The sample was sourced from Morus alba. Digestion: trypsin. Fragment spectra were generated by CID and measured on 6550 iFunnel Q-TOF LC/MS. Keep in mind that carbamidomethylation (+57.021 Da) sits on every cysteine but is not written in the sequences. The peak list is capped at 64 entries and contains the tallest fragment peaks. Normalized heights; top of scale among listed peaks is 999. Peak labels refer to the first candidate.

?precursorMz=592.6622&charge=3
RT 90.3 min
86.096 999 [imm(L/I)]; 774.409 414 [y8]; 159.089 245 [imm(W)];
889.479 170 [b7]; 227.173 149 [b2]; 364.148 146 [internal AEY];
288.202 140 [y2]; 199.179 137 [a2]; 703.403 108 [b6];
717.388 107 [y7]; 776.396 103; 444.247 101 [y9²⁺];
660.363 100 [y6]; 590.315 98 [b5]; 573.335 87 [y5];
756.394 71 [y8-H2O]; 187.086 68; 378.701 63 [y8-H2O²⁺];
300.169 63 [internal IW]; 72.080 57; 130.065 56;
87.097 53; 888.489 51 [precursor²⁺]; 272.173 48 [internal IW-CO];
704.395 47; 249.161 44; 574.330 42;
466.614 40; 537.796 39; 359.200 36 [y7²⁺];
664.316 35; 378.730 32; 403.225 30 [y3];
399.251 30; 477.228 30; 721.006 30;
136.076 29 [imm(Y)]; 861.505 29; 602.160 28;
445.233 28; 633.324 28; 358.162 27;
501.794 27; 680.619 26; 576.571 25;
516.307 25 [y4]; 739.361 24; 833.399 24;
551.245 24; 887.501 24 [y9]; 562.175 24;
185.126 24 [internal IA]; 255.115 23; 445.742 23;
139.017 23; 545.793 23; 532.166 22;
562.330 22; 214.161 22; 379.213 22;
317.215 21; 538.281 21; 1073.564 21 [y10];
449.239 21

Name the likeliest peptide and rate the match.
IIAEYIWIGGSGLDLR, probability 99%